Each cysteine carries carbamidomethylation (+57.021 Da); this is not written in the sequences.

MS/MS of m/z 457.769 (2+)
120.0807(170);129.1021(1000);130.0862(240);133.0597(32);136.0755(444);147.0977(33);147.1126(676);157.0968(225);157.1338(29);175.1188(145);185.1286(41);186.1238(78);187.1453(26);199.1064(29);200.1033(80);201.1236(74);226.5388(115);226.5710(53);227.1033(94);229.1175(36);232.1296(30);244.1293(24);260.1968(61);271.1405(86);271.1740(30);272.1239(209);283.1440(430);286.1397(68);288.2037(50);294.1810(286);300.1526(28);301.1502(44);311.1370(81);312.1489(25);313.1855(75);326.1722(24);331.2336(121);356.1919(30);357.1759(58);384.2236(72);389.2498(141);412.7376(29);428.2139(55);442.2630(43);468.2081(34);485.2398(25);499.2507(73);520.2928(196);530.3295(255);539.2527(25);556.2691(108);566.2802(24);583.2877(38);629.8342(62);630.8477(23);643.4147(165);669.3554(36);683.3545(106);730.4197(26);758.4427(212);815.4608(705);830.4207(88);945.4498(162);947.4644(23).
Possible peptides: {"VGDLAQAIK": 0.99}
Share of listed intensity explained: 57%
Bonds covered: 7 of 8
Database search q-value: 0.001
Protein: UDP-glucose 4-epimerase (Ferpe_0104, H9U9S3)
Protein positions: 233-241
Organism: Fervidobacterium pennivorans
Precursor neutral mass: 913.523 Da
Assignments:
| m/z | ion |
|---|---|
| 129.1021 | a2 |
| 130.0862 | y1-NH3 |
| 147.1126 | y1 |
| 157.0968 | b2 |
| 157.1338 | int LA-CO |
| 185.1286 | int LA |
| 200.1033 | int AQ |
| 201.1236 | int DL-CO |
| 229.1175 | int DL |
| 244.1293 | a3 |
| 260.1968 | y2 |
| 271.1405 | int AQA |
| 272.1239 | b3 |
| 286.1397 | int GDL |
| 300.1526 | int DLA |
| 313.1855 | int LAQ |
| 331.2336 | y3 |
| 357.1759 | int GDLA |
| 384.2236 | int LAQA |
| 428.2139 | int DLAQ |
| 442.2630 | y4-NH3 |
| 530.3295 | y5 |
| 643.4147 | y6 |
| 758.4427 | y7 |
| 815.4608 | y8 |
Likely also present: LKGKDFYMTLR (3+, m/z 457.92): y1 175.1188, y2 288.2037, y3 389.2498, y4 520.2928, y5 683.3545, y6 830.4207, y7 945.4498

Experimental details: The sample was taken from Fervidobacterium pennivorans DSM 9078. Conditions of this sample: strain: DSM 9078; genome: CP003260. Proteins were cut into peptides with trypsin. Spectrometer: Orbitrap Exploris 480.